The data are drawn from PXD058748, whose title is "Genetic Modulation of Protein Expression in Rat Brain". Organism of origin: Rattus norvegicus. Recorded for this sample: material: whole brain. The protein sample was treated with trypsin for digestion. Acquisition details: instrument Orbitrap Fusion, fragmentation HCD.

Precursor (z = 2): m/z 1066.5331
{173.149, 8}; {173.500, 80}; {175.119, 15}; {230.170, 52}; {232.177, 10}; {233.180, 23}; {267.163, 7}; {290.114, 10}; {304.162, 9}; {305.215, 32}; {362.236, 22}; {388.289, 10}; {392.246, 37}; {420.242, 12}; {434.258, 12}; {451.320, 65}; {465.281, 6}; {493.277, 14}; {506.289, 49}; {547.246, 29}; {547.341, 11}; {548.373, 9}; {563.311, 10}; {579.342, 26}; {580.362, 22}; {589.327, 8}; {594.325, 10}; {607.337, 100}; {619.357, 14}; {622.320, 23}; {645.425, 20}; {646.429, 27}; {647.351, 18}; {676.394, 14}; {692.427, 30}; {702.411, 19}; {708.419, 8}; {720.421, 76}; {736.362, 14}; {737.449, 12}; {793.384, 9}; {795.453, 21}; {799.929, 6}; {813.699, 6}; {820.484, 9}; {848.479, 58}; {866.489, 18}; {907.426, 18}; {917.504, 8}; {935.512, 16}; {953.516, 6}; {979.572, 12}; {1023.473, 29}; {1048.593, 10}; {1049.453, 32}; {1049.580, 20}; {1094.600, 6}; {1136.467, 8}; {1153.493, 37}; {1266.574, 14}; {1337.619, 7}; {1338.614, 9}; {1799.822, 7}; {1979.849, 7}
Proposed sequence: [+304.2071]-GMENGNMDLASQEK[+304.2071]
Confidence: 99%
PTMs: a TMTpro tag on the N-terminus and a TMTpro tag on K14; Matched intensity: 32%; Bonds covered: 13 of 13; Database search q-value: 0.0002; Species: Rattus norvegicus
Peak annotations: 451.320 -> y1+, 580.362 -> y2+, 708.419 -> y3+, 795.453 -> y4+, 866.489 -> y5+, 979.572 -> y6+, 1094.600 -> y7+, 362.236 -> b1+, 493.277 -> b2+, 622.320 -> b3+, 736.362 -> b4+, 793.384 -> b5+, 907.426 -> b6+, 1153.493 -> b8+, 1266.574 -> b9+, 1337.619 -> b10+, 848.479 -> y5-H2O+, 1136.467 -> b8-NH3+, 465.281 -> a2+, 594.325 -> a3+, 305.215 -> whole tag, 1338.614 -> b10+ 13C